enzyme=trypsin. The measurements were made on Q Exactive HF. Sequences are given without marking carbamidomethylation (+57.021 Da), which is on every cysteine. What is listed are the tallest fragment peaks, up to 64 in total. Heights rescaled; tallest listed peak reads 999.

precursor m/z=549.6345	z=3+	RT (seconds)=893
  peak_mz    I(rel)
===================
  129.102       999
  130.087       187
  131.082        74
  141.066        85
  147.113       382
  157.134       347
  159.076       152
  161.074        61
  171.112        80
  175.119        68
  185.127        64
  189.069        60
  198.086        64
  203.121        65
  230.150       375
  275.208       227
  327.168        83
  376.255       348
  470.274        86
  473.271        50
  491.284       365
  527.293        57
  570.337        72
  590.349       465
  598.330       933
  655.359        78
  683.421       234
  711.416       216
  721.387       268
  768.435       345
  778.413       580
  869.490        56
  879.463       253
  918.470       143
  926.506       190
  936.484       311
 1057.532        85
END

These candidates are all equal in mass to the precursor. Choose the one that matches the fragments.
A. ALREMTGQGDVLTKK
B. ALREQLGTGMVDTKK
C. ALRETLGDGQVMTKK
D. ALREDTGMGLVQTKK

B; ALREQLGTGMVDTKK.

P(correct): 0.99
Assigned peaks:
| m/z | ion |
|---|---|
| 129.102 | y1-H2O |
| 598.330 | b5 |
| 778.413 | y7 |
| 590.349 | y5 |
| 147.113 | y1 |
| 230.150 | TK internal |
| 491.284 | y4 |
| 376.255 | y3 |
| 157.134 | a2 |
| 768.435 | b7 |
| 936.484 | y9 |
| 721.387 | y6 |
| 879.463 | y8 |
| 683.421 | a6 |
| 275.208 | y2 |
| 711.416 | b6 |
| 926.506 | b9 |
| 130.087 | y1-NH3 |
| 159.076 | GT internal |
| 918.470 | y9-H2O |
| 470.274 | b4 |
| 1057.532 | b10 |
| 141.066 | GT-H2O internal |
| 171.112 | LG internal |
| 131.082 | GT-CO internal |
| 570.337 | a5 |
| 185.127 | b2 |
| 161.074 | GM-CO internal |
| 189.069 | GM internal |
| 527.293 | LREQ internal |
| 869.490 | b8 |
| 473.271 | y4-H2O |